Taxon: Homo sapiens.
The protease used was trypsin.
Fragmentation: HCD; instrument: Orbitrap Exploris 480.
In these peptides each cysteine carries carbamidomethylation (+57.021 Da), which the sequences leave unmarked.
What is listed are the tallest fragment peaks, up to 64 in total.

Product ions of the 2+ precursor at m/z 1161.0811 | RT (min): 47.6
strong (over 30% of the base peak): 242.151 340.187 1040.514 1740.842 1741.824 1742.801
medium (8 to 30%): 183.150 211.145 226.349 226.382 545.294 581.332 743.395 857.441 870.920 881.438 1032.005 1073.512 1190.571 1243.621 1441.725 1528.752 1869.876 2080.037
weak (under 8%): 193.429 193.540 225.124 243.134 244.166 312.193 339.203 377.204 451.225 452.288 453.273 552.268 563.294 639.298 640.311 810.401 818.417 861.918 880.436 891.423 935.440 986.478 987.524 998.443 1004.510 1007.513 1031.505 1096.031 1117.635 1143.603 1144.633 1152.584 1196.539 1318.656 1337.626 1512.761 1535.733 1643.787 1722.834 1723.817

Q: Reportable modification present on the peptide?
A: No reportable modification.

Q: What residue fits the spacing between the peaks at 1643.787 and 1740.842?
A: Between the peaks lies a gap of 97.055, matching proline (P), for which the residue mass is 97.053.

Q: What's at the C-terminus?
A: Residue: lysine (K).

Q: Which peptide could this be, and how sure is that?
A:
1) IQPLEPDSPTGLSENPTPATEK (confidence 99%)

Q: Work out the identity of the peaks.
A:
y3	377.20
y5	545.29
y7	743.40
y8	857.44
y9	986.48
y10	1073.51
y12	1243.62
y14	1441.73
y15	1528.75
y16	1643.79
y17	1740.84
y17++	870.92
y18	1869.88
y18++	935.44
y20++	1040.51
b2	242.15
b3	339.20
b4	452.29
b5	581.33
b8	880.44
y17-H2O	1722.83
y17-NH3	1723.82
y17-H2O++	861.92
y20-H2O++	1031.51
y20-NH3++	1032.01
y21-NH3++	1096.03
b2-NH3	225.12
b13-NH3	1318.66
int(PL-CO)	183.15
int(PL)	211.15
int(LE)	243.13
int(PLE)	340.19
int(PLEPD)	552.27
int(PLEPDS)	639.30

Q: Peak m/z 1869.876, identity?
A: Ion: y18. m/z: 1869.876. Corresponds to the last 18 residues (EPDSPTGLSENPTPATEK), charge 1+.

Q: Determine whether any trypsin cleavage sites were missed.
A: Missed sites: 0.

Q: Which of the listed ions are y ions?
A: y3, y5, y7, y8, y9, y10, y12, y14, y15, y16, y17, y18 and y20.